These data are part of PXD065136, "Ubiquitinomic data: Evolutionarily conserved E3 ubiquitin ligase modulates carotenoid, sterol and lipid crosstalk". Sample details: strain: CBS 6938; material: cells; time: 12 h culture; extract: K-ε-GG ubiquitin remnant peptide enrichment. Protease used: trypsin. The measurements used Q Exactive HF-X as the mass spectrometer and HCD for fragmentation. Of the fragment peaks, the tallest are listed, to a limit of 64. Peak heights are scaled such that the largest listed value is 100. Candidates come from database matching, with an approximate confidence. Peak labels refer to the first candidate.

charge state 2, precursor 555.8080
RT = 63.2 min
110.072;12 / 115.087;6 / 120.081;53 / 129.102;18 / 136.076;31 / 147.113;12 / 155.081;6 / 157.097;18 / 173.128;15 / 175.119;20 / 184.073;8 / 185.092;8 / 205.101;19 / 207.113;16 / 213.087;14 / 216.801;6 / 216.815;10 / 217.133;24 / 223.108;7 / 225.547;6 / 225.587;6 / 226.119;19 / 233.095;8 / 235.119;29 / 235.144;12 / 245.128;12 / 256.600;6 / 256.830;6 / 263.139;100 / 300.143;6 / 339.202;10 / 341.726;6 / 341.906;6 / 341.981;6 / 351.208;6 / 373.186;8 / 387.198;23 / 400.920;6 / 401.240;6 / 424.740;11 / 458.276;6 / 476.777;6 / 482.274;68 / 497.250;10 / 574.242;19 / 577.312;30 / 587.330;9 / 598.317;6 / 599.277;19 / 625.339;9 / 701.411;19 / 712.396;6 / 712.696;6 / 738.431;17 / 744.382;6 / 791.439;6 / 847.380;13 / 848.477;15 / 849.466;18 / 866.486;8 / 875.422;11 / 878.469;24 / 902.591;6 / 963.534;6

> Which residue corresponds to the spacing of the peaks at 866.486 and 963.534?
A residue mass of 97.053, that of proline (P), matches the observed gap of 97.048.

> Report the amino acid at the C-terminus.
It is phenylalanine (F).

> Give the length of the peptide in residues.
9 residues long.

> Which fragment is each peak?
immonium H 110.072, immonium F 120.081, a2 217.133, b2 245.128, y2 263.139, PQI internal 339.202, b3 373.186, b7^2 424.740, y8^2 482.274, y4 497.250, y5 625.339, PQIKPH internal 701.411, y6 738.431, b7 848.477, y7-NH3 849.466, y7 866.486, y8 963.534

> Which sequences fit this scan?
FPQIKPHPF
Conf.: confident, 99%

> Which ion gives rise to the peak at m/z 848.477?
At m/z 848.477: b7, corresponding to the first 7 residues (FPQIKPH), charge 1+.

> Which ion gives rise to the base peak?
That's y2 at m/z 263.139, in other words the last 2 residues (PF), charge 1+.